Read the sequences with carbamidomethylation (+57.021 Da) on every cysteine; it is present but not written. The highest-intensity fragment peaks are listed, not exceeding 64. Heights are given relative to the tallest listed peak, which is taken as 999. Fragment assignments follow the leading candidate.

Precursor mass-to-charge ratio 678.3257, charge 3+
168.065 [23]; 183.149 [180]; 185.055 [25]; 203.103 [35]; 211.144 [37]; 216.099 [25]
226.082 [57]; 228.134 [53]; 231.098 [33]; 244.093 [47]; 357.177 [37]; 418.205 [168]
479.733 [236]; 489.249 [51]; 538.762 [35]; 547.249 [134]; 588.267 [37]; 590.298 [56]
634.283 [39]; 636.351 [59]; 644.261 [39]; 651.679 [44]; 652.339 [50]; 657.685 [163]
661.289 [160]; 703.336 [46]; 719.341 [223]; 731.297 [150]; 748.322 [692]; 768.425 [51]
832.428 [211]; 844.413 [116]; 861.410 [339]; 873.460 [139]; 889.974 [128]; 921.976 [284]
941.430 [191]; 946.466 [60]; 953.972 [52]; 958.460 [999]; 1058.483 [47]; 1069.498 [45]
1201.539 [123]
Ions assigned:
mz,ion
958.460,y(8)
748.322,y(6)
861.410,y(7)
479.733,y(8)++
719.341,b(6)
832.428,b(7)
941.430,y(8)-NH3
183.149,internal PL-CO
418.205,y(3)
661.289,y(5)
731.297,y(6)-NH3
547.249,y(4)
1201.539,y(10)
946.466,b(8)
226.082,internal NE-H2O
590.298,b(5)
228.134,internal LN
768.425,b(7)-CH4SO
489.249,b(4)
1058.483,b(9)-NH3
244.093,internal NE
1069.498,y(9)-H2O
644.261,y(5)-NH3
357.177,internal ELN
211.144,internal PL
203.103,internal TE-CO
231.098,internal TE
216.099,internal NE-CO
Hits:
- M(ox)KNVTELNEPLSNEERN - 0.99
Modifications: oxidation on M1
Chemical formula: C82H137N25O33S
Calculated monoisotopic mass: 2031.9531 Da
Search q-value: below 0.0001
Source protein: 14-3-3 protein gamma (Ywhag, P61982)
Location: 27-43
Measured neutral mass: 2031.955 Da
Stretches of unproven order: M1-V4, E15-N17

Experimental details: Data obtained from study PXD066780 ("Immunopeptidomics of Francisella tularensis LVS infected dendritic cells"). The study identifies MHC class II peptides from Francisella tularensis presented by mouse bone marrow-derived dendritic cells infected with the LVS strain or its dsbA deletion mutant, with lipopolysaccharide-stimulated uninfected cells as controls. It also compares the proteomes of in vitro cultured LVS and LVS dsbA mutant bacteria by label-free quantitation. The analysis was done without digesting the sample with a protease. Acquisition instrument: Q Exactive.